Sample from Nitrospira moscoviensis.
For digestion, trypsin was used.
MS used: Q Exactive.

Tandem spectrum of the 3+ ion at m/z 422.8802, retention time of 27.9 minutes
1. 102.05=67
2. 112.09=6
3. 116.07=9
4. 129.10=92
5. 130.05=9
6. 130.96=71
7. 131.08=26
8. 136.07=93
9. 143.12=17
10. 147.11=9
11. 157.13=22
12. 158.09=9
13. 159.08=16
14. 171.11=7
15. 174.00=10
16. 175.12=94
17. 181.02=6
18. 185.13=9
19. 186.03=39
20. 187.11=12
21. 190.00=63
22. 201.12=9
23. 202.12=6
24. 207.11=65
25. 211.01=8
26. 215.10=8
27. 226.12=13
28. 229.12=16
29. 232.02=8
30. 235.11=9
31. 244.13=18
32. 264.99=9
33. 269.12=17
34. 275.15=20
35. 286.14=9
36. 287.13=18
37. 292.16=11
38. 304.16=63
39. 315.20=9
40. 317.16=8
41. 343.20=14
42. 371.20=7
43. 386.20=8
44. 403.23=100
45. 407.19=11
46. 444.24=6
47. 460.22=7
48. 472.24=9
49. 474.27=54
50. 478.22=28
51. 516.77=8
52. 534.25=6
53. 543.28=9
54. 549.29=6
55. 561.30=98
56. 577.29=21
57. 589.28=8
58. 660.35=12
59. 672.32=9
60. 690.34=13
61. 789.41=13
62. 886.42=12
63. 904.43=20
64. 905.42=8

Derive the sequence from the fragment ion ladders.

Charge 3+ and m/z 422.8802 put the neutral mass of the precursor at 1265.619 Da.

y-ion series, C-terminus onward, starting at 19.018 (water plus a proton):
y1 175.12: +156.10 = R
y2 304.16: +129.04 = E
y3 403.23: +99.07 = V
y4 474.27: +71.04 = A
y5 561.30: +87.03 = S
y6 690.34: +129.04 = E
y7 789.41: +99.07 = V
y8 904.43: +115.02 = D
Step from the final y ion to the whole peptide (MH+): 362.20 = a gap that this step does not resolve

Beginning at a proton (1.007), read the b ions from the N-terminus:
b2 235.11: +234.10 = perhaps A + Y, or F + S, or H + P (order unknown)
b4 478.22: +243.11 = perhaps D + K, or G + W (order unknown)
b5 577.29: +99.07 = V

Joining the ladders at b 235.11 and y 904.43: 128.09 = K

What the steps support is [234.10]KDVESAVER; they leave the rest open.

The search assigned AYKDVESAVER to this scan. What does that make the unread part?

AY weighs 234.100, for the gap of 234.10.
The peptide's calculated mass is 1265.625 Da.

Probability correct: 99%
Fragment annotation: 175.12 y1 +R; 304.16 y2 +E; 403.23 y3 +V; 202.12 y3^2; 474.27 y4 +A; 561.30 y5 +S; 690.34 y6 +E; 789.41 y7 +V; 904.43 y8 +D; 516.77 y9^2 +K; 235.11 b2 +AY; 478.22 b4 +KD; 577.29 b5 +V; 158.09 y1-NH3; 287.13 y2-NH3; 386.20 y3-NH3; 543.28 y5-H2O; 672.32 y6-H2O; 886.42 y8-H2O; 460.22 b4-H2O; 207.11 a2; 131.08 int(SA-CO); 143.12 int(AV-CO); 159.08 int(SA); 171.11 int(AV); 187.11 int(DV-CO); 201.12 int(VE-CO); 215.10 int(DV); 229.12 int(VE); 244.13 int(KD); 292.16 int(YK); 343.20 int(KDV); 407.19 int(YKD); 472.24 int(KDVE); 102.05 imm E; 112.09 imm R-NH3; 136.07 imm Y